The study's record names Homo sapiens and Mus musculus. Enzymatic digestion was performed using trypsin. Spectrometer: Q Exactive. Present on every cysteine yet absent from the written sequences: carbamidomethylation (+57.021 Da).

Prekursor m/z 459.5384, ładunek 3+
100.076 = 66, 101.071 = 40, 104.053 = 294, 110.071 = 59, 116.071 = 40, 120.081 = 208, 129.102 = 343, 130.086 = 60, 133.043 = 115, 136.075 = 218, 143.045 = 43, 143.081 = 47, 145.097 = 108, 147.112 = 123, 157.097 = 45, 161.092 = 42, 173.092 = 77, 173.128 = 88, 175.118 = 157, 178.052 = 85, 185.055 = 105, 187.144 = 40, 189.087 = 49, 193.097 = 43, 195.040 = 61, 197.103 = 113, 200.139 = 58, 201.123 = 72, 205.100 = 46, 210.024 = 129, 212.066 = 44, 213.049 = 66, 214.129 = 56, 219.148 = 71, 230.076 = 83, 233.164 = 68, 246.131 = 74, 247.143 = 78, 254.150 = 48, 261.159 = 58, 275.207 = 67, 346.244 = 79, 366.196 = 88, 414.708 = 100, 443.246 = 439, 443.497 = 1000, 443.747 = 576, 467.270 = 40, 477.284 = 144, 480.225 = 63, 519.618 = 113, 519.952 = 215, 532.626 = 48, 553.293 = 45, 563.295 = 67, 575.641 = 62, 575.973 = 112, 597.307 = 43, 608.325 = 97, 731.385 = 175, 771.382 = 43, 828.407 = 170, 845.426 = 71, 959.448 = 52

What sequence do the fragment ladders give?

For precursor m/z 459.5384 and charge 3+: neutral mass 1375.593 Da.

Start at 19.018 (water plus a proton) and follow the y series from the C-terminus:
y1 147.112: +128.094 = K
y2 275.207: +128.095 = K
y3 346.244: +71.037 = A
y4 477.284: +131.040 = M
y5 608.325: +131.041 = M
y6 771.382: +163.057 = Y
y7 828.407: +57.025 = G
y8 959.448: +131.041 = M
Last y ion to whole peptide (MH+): 417.15 = an unread stretch

Combined: [417.15]MGYMMAKK. These steps give only the mass of each gap.

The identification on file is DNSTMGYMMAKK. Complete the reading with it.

417.15 Da is DNST, whose residues add up to 417.150.
The peptide's calculated mass is 1375.593 Da.

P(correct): 99%
Matched peaks:
147.112 y1
275.207 y2
346.244 y3
477.284 y4
608.325 y5
771.382 y6
828.407 y7
414.708 y7(2+)
959.448 y8
480.225 y8(2+)
230.076 b2
129.102 y1-H2O
130.086 y1-NH3
212.066 b2-H2O
213.049 b2-NH3
104.053 imm(M)
136.075 imm(Y)